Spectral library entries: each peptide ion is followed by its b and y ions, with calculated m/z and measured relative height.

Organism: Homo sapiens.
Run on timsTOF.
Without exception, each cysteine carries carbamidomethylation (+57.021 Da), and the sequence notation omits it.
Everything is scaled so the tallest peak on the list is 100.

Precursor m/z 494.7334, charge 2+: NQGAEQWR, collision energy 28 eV
243.109 24 b2
300.130 15 b3
361.198 20 y2
371.167 11 b4
489.257 31 y3
500.210 13 b5
618.299 41 y4
689.337 15 y5
746.358 100 y6
874.417 22 y7

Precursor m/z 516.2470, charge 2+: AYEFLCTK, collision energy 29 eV
235.108 21 b2
248.160 25 y2
364.150 26 b3
408.191 67 y3
511.219 10 b4
521.275 51 y4
624.303 19 b5
668.344 95 y5
784.333 7 b6
797.386 100 y6
960.450 27 y7

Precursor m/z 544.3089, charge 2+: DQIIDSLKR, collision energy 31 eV
244.093 100 b2
357.177 69 b3
470.261 33 b4
503.330 60 y4
585.288 33 b5
618.357 43 y5
672.320 31 b6
731.441 72 y6
785.404 30 b7
844.525 22 y7
972.584 27 y8